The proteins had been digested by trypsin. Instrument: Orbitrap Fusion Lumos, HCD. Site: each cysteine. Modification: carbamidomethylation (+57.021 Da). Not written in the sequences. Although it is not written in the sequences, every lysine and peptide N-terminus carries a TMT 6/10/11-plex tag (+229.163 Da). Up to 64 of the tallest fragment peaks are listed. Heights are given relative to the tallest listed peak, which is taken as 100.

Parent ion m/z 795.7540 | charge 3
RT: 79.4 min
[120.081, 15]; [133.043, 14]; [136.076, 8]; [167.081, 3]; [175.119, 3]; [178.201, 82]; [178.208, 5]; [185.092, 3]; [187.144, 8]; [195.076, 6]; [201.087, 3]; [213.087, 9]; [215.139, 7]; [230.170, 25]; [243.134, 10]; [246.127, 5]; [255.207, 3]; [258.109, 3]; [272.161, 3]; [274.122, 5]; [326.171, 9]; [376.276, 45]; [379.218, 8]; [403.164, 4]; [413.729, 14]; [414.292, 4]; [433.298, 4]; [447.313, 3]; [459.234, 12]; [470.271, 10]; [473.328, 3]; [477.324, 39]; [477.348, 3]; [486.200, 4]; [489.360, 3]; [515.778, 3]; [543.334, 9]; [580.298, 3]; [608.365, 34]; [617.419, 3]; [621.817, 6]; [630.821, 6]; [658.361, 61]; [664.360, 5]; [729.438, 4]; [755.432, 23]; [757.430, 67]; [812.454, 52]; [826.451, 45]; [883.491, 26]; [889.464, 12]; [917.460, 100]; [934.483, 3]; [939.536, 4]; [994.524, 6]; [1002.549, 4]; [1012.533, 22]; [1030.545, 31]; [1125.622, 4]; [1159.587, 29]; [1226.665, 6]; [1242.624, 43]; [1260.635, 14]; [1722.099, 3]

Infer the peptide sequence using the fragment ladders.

Precursor record: m/z 795.7540 | charge 3+ | neutral mass 2384.240 Da.

y fragments, read from the C-terminus, starting with one water and one proton (19.018):
y1 376.276: +357.258 = K(+229.16)
y2 477.324: +101.048 = T
y3 608.365: +131.041 = M
y4 755.432: +147.067 = F
y5 812.454: +57.022 = G
y6 883.491: +71.037 = A
y7 1012.533: +129.042 = E
y8 1125.622: +113.089 = L/I
y9 1226.665: +101.043 = T
From the last y ion to the intact peptide (MH+): 1158.58 = a gap that this step does not resolve

b ions: N-terminus first, starting mass one proton (1.007):
b2 414.292: +413.285 = possibly A + L/I, after taking off the terminal +229.16
b3 543.334: +129.042 = E
b4 658.361: +115.027 = D
b5 757.430: +99.069 = V
b6 917.460: +160.030 = C(+57.02)
b7 1030.545: +113.085 = L/I
b8 1159.587: +129.042 = E
b9 1260.635: +101.048 = T

Result: [413.285]EDVCLETLEAGFMTK, incomplete where a mass is shown. Mass does not tell L from I, so L stands for either.

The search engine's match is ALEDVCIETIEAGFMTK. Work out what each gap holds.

Gap 413.285 -> (tmt)-AL (413.284)
The peptide's calculated mass is 2384.237 Da.

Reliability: very high
Peak annotations: 120.08 [immonium F] | 133.04 [immonium C(cam)] | 187.14 [int. TI-CO] | 201.09 [int. EA] | 215.14 [int. TI] | 230.17 [tag ion] | 243.13 [int. LE] | 246.13 [int. CI-CO] | 258.11 [int. EAG] | 274.12 [int. CI] | 376.28 [y1] | 403.16 [int. CIE] | 414.29 [b2] | 477.32 [y2] | 543.33 [b3] | 608.37 [y3] | 658.36 [b4] | 729.44 [a5] | 755.43 [y4] | 757.43 [b5] | 812.45 [y5] | 883.49 [y6] | 889.46 [a6] | 917.46 [b6] | 994.52 [y7-H2O] | 1002.55 [a7] | 1012.53 [y7] | 1030.55 [b7] | 1125.62 [y8] | 1159.59 [b8] | 1226.67 [y9] | 1242.62 [b9-H2O] | 1260.64 [b9]